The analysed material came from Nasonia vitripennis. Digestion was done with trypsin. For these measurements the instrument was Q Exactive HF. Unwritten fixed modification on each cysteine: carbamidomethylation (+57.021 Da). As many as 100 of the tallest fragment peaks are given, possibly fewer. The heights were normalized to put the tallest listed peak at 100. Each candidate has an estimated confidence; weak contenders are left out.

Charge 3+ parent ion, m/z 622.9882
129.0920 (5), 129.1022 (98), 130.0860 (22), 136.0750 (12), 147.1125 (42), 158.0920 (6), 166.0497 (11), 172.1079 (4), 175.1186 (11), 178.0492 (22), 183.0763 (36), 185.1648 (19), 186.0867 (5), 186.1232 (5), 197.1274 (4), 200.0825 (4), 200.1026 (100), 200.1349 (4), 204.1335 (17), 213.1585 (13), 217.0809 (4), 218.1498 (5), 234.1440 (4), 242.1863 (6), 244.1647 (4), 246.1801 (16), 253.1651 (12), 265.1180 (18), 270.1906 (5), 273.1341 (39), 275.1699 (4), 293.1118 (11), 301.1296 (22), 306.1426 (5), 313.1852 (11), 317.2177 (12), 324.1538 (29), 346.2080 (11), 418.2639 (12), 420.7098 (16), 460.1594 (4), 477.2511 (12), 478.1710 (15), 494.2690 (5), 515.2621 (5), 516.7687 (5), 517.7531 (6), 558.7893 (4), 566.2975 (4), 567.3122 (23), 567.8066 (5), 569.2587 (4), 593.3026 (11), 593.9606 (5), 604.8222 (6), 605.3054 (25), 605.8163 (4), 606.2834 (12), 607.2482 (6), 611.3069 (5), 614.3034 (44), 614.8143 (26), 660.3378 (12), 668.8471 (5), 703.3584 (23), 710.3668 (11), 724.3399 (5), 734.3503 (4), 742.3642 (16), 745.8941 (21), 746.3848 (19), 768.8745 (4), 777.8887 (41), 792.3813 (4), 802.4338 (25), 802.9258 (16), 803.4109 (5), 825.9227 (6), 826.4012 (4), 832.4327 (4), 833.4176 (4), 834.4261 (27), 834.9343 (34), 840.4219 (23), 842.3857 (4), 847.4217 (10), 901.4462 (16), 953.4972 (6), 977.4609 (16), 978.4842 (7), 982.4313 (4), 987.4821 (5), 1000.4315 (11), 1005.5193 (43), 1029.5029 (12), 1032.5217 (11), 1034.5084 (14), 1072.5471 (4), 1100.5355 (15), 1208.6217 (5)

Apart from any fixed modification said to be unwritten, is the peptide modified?
Yes, this peptide carries oxidation on M5.

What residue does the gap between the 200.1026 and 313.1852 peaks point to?
The gap equals 113.0826 and corresponds to leucine or isoleucine (L/I), which has a residue mass of 113.0841.

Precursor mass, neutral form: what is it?
1865.943 Da. Working: subtract the proton mass 1.00728 from the m/z, then multiply by 3.

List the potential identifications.
AQIAM[+15.9949]QSQSHHTLTLGK, confident

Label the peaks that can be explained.
147.1125 y1, 204.1335 y2, 317.2177 y3, 418.2639 y4, 1208.6217 y11, 604.8222 y11^2, 668.8471 y12^2, 742.3642 y13^2, 777.8887 y14^2, 834.4261 y15^2, 200.1026 b2, 313.1852 b3, 129.1022 y1-H2O, 130.0860 y1-NH3, 186.1232 y2-H2O, 660.3378 y12-NH3^2, 710.3668 y13-CH4SO^2, 768.8745 y14-H2O^2, 825.9227 y15-NH3^2, 183.0763 b2-NH3, 172.1079 a2, 834.9343 y15^2 iso1
Apparently also in the isolation window: LRPFSNGEAGAK/2 at m/z 623.83, with 218.1498 y2, 270.1906 b2, 275.1699 y3, 346.2080 y4, 901.4462 b8, 977.4609 y10, 1029.5029 b10